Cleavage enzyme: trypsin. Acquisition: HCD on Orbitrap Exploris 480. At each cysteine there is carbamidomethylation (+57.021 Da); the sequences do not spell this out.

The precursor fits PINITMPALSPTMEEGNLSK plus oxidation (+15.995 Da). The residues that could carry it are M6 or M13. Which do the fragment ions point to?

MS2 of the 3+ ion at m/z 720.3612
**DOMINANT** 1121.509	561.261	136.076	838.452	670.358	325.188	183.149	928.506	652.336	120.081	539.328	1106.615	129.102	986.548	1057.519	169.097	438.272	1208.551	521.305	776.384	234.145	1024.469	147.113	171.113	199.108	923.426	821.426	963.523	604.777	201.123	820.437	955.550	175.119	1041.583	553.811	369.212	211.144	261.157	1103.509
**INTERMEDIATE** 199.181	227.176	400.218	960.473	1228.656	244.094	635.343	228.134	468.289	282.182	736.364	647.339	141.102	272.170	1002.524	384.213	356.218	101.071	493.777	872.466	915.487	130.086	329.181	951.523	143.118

The modified site is M13, giving PINITMPALSPTM[Oxidation]EEGNLSK. There is a fit between y10++ at 561.261, b8+ at 838.452 and y10+ at 1121.509 and M13, and none between y10++ at 561.261, b8+ at 838.452 and y10+ at 1121.509 and M6.

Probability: 0.99
Labelled peaks:
* 129.102 = y1-H2O+
* 130.086 = y1-NH3+
* 141.102 = int(PA-CO)
* 147.113 = y1+
* 169.097 = int(PA)
* 171.113 = int(PT-CO)
* 183.149 = a2+
* 199.108 = int(PT)
* 201.123 = int(LS)
* 211.144 = b2+
* 228.134 = int(IN)
* 234.145 = y2+
* 282.182 = int(PAL)
* 325.188 = b3+
* 329.181 = int(NIT)
* 369.212 = int(PALS)
* 438.272 = b4+
* 521.305 = b5-H2O+
* 539.328 = b5+
* 561.261 = y10++
* 604.777 = y11++
* 647.339 = y6+
* 670.358 = b6+
* 736.364 = y14-H2O++
* 776.384 = y7+
* 820.437 = b8-H2O+
* 821.426 = b8-NH3+
* 838.452 = b8+
* 923.426 = y8+
* 951.523 = b9+
* 1024.469 = y9+
* 1057.519 = y10-CH4SO+
* 1103.509 = y10-H2O+
* 1121.509 = y10+
* 1208.551 = y11+